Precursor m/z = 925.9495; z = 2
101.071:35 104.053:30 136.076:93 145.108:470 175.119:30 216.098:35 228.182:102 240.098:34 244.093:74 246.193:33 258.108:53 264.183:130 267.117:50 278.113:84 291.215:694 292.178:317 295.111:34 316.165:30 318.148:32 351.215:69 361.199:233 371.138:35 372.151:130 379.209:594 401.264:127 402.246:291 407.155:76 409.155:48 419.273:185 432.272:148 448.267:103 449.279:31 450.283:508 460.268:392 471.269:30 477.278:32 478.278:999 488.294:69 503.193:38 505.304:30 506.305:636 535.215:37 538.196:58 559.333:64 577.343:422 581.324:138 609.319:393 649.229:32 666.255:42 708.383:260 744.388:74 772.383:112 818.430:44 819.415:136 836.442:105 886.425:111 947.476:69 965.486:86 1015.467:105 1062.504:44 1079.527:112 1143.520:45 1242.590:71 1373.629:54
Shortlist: {"[iTRAQ4plex]-FSVMYNEQMASQK[iTRAQ4plex]": 0.99}
Modifications: an iTRAQ 4-plex tag on the N-terminus and an iTRAQ 4-plex tag on K13 | Chemical formula: C75[13C]6H127N19[15N]2O24S2 | Intensity explained: 93% | Precursor neutral mass: 1849.884 Da | Residues whose order the peaks leave open: none
Peak labels:
478.278,b3
291.215,y1
506.305,y3
379.209,b2
450.283,a3
145.108,whole tag
577.343,y4
609.319,b4
460.268,b3-H2O
292.178,b1
402.246,y2-NH3
708.383,y5
361.199,b2-H2O
419.273,y2
581.324,a4
819.415,y6-NH3
372.151,int. NEQ
264.183,a1
401.264,y2-H2O
772.383,b5
1079.527,y8
886.425,b6
1015.467,b7
836.442,y6
136.076,imm Y
965.486,y7
278.113,int. YN
407.155,int. YNE
244.093,int. NE
744.388,a5
1242.590,y9
488.294,y3-H2O
351.215,a2
947.476,y7-H2O
559.333,y4-H2O
538.196,int. MYNE
1373.629,y10
258.108,int. EQ
267.117,int. MY-CO
409.155,int. MYN
1143.520,b8
1062.504,y8-NH3
818.430,y6-H2O
503.193,int. NEQM
535.215,int. YNEQ
101.071,imm Q
216.098,int. SQ
240.098,int. EQ-H2O
295.111,int. MY
318.148,int. SVM
104.053,imm M

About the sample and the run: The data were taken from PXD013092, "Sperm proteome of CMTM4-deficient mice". Species sampled: Mus musculus. Sample details: material: sperm; itraq mix: Cmtm4 knockout and wild type. Cleavage enzyme: trypsin. Note that the instrument was Q Exactive.